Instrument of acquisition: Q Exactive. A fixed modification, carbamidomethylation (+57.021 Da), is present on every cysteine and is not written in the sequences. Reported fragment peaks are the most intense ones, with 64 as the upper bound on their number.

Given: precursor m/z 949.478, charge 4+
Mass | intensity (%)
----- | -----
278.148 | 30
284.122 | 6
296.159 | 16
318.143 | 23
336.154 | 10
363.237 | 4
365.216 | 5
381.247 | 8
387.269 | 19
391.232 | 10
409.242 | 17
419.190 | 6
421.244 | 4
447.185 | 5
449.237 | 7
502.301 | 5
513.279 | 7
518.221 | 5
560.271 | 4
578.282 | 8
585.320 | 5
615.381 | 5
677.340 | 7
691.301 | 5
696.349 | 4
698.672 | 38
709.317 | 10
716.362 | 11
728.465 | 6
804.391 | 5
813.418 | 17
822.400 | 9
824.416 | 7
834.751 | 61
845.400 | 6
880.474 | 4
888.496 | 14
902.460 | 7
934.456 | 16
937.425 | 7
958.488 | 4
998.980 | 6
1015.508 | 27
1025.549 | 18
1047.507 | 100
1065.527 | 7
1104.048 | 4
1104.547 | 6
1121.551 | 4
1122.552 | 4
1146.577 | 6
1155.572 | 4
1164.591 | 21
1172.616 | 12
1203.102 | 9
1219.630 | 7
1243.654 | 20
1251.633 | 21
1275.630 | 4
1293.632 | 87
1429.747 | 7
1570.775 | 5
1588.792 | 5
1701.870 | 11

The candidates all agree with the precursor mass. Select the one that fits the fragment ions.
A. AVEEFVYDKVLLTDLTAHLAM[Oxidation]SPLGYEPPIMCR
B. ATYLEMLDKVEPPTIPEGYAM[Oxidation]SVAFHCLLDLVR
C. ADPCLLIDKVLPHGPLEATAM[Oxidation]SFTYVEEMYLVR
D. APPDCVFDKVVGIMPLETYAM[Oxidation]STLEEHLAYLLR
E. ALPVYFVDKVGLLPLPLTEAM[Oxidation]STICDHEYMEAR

B, i.e. ATYLEMLDKVEPPTIPEGYAM[Oxidation]SVAFHCLLDLVR. The b and y ions that match come to 5 for A, 30 for B, 2 for C, 0 for D and 1 for E.

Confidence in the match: 99%
Annotation: PPT-H2O internal (278.15), PEG internal (284.12), PPT internal (296.16), b3-H2O (318.14), b3 (336.15), y3 (387.27), PPTI internal (409.24), a4 (421.24), PEGY internal (447.19), b4 (449.24), y4 (502.30), y8²⁺ (513.28), PEGYA internal (518.22), b5-H2O (560.27), b5 (578.28), y5 (615.38), b6-H2O (691.30), y18³⁺ (698.67), b6 (709.32), y6 (728.47), b7-H2O (804.39), b7 (822.40), y14²⁺ (824.42), y22³⁺ (834.75), y7 (888.50), y16-CH4SO²⁺ (902.46), y16²⁺ (934.46), b8 (937.43), y17²⁺ (998.98), y18-CH4SO²⁺ (1015.51), y8 (1025.55), y18²⁺ (1047.51), b9 (1065.53), y19²⁺ (1104.05), y19²⁺+i (1104.55), b10-H2O (1146.58), b10 (1164.59), y9 (1172.62), y21²⁺ (1203.10), y22-CH4SO²⁺ (1219.63), y10 (1243.65), y22²⁺ (1251.63), b11-H2O (1275.63), b11 (1293.63), y12 (1429.75), b14-H2O (1570.78), b14 (1588.79), b15 (1701.87)